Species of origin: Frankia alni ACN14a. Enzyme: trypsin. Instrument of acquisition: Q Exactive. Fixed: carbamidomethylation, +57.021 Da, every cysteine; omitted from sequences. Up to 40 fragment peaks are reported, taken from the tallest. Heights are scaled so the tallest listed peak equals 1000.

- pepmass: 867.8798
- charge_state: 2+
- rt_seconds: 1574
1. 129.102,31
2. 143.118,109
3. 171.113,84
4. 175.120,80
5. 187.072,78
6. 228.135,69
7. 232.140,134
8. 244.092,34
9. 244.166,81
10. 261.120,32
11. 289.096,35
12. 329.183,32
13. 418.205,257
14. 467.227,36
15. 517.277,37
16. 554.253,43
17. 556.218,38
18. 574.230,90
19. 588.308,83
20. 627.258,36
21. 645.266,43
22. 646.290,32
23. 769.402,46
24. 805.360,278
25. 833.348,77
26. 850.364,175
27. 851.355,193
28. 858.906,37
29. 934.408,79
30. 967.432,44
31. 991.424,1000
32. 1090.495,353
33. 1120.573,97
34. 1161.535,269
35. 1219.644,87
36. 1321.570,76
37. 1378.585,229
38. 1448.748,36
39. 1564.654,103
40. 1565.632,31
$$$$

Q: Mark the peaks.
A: 991.424 (y_10); 1090.495 (y_11); 805.360 (y_8); 1161.535 (y_12); 418.205 (y_4); 1378.585 (y_14); 232.140 (y_2); 143.118 (a_2); 1564.654 (y_16); 574.230 (b_6); 171.113 (b_2); 588.308 (y_6); 175.120 (y_1); 934.408 (y_9); 187.072 (int GE); 1321.570 (y_13); 228.135 (b_3); 645.266 (b_7); 556.218 (b_6-18); 517.277 (y_5); 627.258 (b_7-18); 289.096 (int GCA); 244.092 (int GEG)

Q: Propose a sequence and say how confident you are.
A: AVGEGCAVGEGCAVGEGR (confidence 99%)

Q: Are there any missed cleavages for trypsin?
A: Zero.

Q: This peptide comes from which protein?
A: Beta-lactamase (FRAAL6499, Q0RBR2), residues 56 to 73.